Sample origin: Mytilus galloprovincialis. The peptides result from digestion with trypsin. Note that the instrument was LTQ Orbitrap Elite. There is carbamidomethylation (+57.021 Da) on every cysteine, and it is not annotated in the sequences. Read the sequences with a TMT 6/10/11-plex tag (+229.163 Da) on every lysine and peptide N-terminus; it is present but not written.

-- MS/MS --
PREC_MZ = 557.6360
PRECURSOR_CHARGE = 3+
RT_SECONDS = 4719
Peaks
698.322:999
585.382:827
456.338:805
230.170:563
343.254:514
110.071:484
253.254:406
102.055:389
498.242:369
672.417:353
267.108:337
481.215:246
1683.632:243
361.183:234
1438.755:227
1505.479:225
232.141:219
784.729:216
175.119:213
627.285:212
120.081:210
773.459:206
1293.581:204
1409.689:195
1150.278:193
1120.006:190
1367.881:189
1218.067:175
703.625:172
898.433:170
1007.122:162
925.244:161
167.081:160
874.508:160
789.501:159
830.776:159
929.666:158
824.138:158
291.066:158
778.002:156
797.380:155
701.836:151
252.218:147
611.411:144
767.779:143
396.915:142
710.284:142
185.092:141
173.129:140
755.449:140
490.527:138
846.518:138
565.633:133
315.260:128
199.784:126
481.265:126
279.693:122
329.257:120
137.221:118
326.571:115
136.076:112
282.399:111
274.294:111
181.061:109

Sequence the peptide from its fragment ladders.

For the precursor at m/z 557.6360 in charge state 3+, the neutral mass is 1669.886 Da.

The y-ion series, read from the C-terminus, with a start of 19.018 (water plus a proton):
y1 175.119: +156.101 = R
y2 232.141: +57.022 = G
y3 361.183: +129.042 = E
y4 498.242: +137.059 = H
y5 627.285: +129.043 = E
y6 698.322: +71.037 = A
y8 898.433: +200.111 = tentatively L/I + S, or T + V, order unknown
Last y ion to MH+: 772.46 = a gap, left open

b series from the N-terminal end, starting value H+ (1.007):
b1 343.254: +342.247 = L/I with the terminal +229.16
b2 456.338: +113.084 = L/I
b3 585.382: +129.044 = E
b4 672.417: +87.035 = S
b5 773.459: +101.042 = T
b6 874.508: +101.049 = T

Across the two ladders, b 874.508 to the complement of y 698.322: 99.07 = V

The peptide that matches is LLESTTVAEHEGR, with a calculated mass of 1669.884 Da. The mass differences alone cannot distinguish L from I.

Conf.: 99%
Fragment assignments: 102.06 immonium E; 110.07 immonium H; 175.12 y1; 230.17 intact tag; 232.14 y2; 267.11 int. EH; 315.26 a1; 343.25 b1; 361.18 y3; 456.34 b2; 481.22 y4-NH3; 498.24 y4; 585.38 b3; 627.29 y5; 672.42 b4; 698.32 y6; 755.45 b5-H2O; 773.46 b5; 846.52 a6; 874.51 b6; 898.43 y8